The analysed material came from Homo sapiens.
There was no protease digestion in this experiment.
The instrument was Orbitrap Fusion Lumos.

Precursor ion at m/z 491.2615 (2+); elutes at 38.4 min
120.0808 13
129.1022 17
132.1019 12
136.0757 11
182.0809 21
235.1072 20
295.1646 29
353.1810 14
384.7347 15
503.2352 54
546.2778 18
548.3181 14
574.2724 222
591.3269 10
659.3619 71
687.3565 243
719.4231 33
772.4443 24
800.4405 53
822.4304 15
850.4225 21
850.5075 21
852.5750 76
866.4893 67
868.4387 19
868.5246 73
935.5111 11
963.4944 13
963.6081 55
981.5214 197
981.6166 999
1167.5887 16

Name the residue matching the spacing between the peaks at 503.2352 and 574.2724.
The residue matching the gap of 71.0372 is alanine (A), residue mass 71.0371.

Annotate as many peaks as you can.
182.0809 y(1) | 295.1646 y(2) | 503.2352 b(4) | 574.2724 b(5) | 687.3565 b(6) | 800.4405 b(7) | 546.2778 a(5) | 659.3619 a(6) | 772.4443 a(7) | 136.0757 immonium Y

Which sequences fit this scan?
1. HLDHALLY, 0.95